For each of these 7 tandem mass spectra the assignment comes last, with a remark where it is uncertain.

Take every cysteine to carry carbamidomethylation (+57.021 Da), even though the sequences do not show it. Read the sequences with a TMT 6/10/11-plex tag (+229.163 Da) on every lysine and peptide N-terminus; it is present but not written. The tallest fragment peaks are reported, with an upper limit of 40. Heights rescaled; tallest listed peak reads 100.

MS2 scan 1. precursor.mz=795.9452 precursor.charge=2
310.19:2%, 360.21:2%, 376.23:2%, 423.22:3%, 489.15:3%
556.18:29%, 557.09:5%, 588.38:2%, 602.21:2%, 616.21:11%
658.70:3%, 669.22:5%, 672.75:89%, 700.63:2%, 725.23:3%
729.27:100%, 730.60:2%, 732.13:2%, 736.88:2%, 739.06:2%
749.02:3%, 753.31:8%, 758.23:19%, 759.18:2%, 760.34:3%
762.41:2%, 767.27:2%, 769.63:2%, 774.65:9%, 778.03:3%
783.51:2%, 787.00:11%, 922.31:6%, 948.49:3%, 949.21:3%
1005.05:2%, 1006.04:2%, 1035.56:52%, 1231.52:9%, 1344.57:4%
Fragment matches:
360.21 y3 +ILD
556.18 y5 +PV
669.22 y6 +L
922.31 b6
1035.56 b7 +L
1231.52 b9 +PV
1344.57 b10 +I
787.00 parent-18^2+
Candidate: EVVDSYLPVILD - 99%
Formula: C71[13C]4H120N13[15N]O23; Theoretical neutral mass: 1589.8755 Da; Error: +0.2 ppm; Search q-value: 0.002; Observed mass: 1589.876 Da; Peptide ends: one end was not made by the enzyme

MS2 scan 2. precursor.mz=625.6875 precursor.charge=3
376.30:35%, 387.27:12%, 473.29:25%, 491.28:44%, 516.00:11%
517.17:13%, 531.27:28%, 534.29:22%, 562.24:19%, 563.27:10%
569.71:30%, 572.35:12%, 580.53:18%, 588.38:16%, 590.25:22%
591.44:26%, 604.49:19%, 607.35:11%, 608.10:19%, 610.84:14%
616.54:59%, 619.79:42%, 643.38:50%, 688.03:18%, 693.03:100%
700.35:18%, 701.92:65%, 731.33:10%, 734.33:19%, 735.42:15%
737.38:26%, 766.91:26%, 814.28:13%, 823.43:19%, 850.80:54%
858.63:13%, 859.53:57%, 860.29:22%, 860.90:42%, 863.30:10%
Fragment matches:
473.29 y4
737.38 y6 +LE(+21.98)
588.38 y10^2+
731.33 y13^2+ +GTQ
766.91 y14^2+ +A
572.35 b4
700.35 b5 +Q
701.92 b11^2+
850.80 b14^2+ +AVQ
693.03 b11-18^2+
619.79 parent-18^3+
Candidate: LAGTQPLEVLEAVQR plus a sodium ion in place of a proton (+21.982 Da), site not determined - 40%
Observed mass: 1874.041 Da

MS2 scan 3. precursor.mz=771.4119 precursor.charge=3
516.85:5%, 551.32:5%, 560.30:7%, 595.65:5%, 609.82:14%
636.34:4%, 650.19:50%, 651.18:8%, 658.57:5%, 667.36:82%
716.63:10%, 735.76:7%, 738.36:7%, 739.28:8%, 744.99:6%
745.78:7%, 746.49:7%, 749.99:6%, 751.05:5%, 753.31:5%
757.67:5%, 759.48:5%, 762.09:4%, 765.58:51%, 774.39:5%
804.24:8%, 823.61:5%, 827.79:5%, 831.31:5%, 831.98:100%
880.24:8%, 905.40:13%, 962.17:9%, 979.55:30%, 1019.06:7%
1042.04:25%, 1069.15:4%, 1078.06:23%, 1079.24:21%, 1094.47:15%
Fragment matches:
650.19 y5
880.24 y7 +DD
979.55 y8 +V
1094.47 y9 +D
746.49 y13^2+
560.30 b9^2+
609.82 b10^2+ +V
667.36 b11^2+ +D
716.63 b12^2+ +V
774.39 b13^2+ +D
831.98 b14^2+ +D
905.40 b15^2+ +F
962.17 b16^2+ +I
1019.06 b17^2+ +N
636.34 b4-17
651.18 y5 iso1
Candidate: PGLRPAPNSVDVDDFINTR - 99%
Formula: C98[13C]4H163N28[15N]O32; Theoretical neutral mass: 2311.2123 Da; Error: +0.7 ppm; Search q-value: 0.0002; Observed mass: 2311.214 Da

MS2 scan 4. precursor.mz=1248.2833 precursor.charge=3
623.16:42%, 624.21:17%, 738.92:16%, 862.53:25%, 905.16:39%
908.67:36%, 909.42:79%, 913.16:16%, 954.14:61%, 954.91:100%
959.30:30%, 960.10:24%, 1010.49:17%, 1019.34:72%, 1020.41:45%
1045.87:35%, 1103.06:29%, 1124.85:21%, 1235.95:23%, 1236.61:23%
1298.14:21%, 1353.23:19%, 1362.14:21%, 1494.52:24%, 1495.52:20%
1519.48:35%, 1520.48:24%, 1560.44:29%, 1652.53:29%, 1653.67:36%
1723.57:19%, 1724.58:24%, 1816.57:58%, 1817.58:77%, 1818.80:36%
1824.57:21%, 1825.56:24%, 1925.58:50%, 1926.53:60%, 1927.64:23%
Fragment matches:
623.16 y4
1019.34 y8
1519.48 y12
1816.57 y15 +PTV
908.67 y15^2+
959.30 y16^2+ +T
1010.49 y17^2+ +T
1045.87 y18^2+ +A
1124.85 y20^2+ +SA
905.16 b7
1494.52 b13
1652.53 b15 +SA
1723.57 b16 +A
862.53 b16^2+
1824.57 b17 +T
913.16 b17^2+
1925.58 b18 +T
1298.14 b24^2+
1362.14 b25^2+ +Q
1560.44 b29^2+
1653.67 b30^2+ +W
954.14 b18-18^2+
1103.06 b21-18^2+
624.21 y4 iso1
1020.41 y8 iso1
1495.52 b13 iso1
1520.48 y12 iso1
1724.58 b16 iso1
1817.58 y15 iso1
1825.56 b17 iso1
1926.53 b18 iso1
Candidate: AESTSSISSTNSLSAATTPTVENEQPSLVWFDR with an M+1 precursor - 90%
Formula: C157[13C]4H254N41[15N]O60; Theoretical neutral mass: 3740.8220 Da; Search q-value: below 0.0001; Observed mass: 3741.828 Da (M+1 peak)

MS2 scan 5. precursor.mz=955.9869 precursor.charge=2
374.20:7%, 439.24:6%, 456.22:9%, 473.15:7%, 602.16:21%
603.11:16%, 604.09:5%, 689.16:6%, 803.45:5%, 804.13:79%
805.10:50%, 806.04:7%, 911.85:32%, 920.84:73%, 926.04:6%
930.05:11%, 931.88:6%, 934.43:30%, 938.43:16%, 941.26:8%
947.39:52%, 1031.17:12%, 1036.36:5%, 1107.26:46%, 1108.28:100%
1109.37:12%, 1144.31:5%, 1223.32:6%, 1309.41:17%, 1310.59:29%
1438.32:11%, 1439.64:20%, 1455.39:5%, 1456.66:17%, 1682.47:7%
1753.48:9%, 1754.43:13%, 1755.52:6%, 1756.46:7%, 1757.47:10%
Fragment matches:
456.22 y4
1107.26 y11
1309.41 y13 +SN(+0.98)
1438.32 y14 +E
374.20 b2 +GS
473.15 b3 +V
602.16 b4 +E
689.16 b5 +S
804.13 b6 +N(+0.98)
1455.39 b13
911.85 b16^2+ +PLR
930.05 b8-18
1108.28 a10
805.10 b6 iso1
Candidate: GSVESN(+0.98)GSSTATFPLRA - 85%
Formula: C78[13C]4H132N21[15N]O30; Theoretical neutral mass: 1909.9584 Da; Error: +0.4 ppm; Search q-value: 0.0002; Observed mass: 1909.959 Da

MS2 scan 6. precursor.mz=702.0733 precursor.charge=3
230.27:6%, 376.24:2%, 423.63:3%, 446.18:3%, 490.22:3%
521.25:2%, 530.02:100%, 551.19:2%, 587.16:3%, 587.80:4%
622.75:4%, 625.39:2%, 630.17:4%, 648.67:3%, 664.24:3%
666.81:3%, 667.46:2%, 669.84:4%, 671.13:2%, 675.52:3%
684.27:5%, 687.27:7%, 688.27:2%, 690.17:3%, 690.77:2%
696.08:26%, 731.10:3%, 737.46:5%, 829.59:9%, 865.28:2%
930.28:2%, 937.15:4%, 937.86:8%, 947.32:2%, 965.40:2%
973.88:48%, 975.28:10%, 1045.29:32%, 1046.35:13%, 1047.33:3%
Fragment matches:
376.24 y1 +K
490.22 y2 +N
622.75 y7^2+
737.46 y9^2+ +TQ
829.59 y11^2+ +AI
446.18 b2 +SE
630.17 b4 +AI
731.10 b5 +T
930.28 b7 +QA
1045.29 b8 +D
684.27 y4-17
530.02 y5^2+ or y10^3+
1046.35 b8 iso1
Candidate: SEAITQADKPNNK with an M+1 precursor - 99%
Formula: C82[13C]12H158N21[15N]3O29; Theoretical neutral mass: 2102.1940 Da; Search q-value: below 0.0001; Observed mass: 2103.198 Da (M+1 peak)

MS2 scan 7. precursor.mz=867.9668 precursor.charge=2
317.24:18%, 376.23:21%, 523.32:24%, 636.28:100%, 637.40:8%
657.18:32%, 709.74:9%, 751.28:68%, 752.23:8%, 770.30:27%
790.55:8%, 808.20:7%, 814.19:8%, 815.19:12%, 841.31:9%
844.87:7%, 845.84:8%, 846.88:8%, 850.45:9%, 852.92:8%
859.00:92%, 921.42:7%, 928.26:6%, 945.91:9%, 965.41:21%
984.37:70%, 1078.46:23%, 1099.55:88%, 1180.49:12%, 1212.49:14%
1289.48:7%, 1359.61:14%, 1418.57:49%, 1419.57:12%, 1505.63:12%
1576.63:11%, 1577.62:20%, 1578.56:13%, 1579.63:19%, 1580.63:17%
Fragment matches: nothing assigned
Candidate: unknown
Observed mass: 1733.919 Da

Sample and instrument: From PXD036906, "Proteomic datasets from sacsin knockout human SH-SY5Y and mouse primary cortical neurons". Organism: Mus musculus. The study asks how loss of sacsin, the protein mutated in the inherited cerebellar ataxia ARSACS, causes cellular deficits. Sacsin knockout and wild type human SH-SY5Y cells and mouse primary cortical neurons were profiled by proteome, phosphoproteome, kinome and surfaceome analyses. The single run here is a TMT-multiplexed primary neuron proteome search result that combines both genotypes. The protease here was trypsin. Fragmentation type: CID. Low-resolution MS/MS; allow 0.5 m/z on fragment masses.